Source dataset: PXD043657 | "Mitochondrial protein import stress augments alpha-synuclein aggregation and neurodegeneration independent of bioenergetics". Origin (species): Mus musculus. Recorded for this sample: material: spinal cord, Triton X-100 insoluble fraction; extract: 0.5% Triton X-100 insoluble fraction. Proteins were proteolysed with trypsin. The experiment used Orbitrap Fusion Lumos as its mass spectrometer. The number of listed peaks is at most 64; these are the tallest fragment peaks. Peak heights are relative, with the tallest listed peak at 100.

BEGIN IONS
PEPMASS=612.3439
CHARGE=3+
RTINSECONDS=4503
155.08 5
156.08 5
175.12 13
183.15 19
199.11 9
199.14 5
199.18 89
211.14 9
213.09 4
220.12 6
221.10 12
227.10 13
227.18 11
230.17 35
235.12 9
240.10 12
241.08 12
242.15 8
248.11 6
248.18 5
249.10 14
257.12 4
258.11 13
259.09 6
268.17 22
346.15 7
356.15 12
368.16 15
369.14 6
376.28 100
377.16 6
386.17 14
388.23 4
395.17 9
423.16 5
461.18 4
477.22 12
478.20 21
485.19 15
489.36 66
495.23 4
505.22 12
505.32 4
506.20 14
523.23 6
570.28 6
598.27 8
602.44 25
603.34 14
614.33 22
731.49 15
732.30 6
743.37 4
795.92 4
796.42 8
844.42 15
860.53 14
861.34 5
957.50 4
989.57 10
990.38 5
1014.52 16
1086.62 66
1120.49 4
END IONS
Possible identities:
  LIQEQHPEEELIK(+229.16), probability 99%
PTMs: a TMT 6/10/11-plex tag on K13; Formula: C79[13C]4H136N19[15N]O26; Monoisotopic mass: 1834.0039 Da; Precursor mass error: +3.2 ppm; Cleavages seen: 8 of 12; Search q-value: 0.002; Source protein: Spectrin alpha chain, non-erythrocytic 1 (Sptan1, P16546); Residues: 215-227; Organism: Mus musculus; Observed mass: 1834.010 Da
Fragment matches: int(PE-CO) at 199.11, a2 at 199.18, int(PE) at 227.10, b2 at 227.18, intact tag at 230.17, int(HP) at 235.12, int(QE-H2O) at 240.10, int(EE-H2O) at 241.08, int(IQ) at 242.15, int(QE) at 258.11, int(EE) at 259.09, int(PEE) at 356.15, int(QEQ-H2O) at 368.16, y1 at 376.28, int(EQH-H2O) at 377.16, int(QEQ) at 386.17, int(EQH) at 395.17, int(PEEE) at 485.19, y2 at 489.36, int(QEQH) at 523.23, int(PEEEL) at 598.27, y3 at 602.44, y8-H2O(2+) at 603.34, y4 at 731.49, y11-H2O(2+) at 795.92, y5 at 860.53, y6 at 989.57, y7 at 1086.62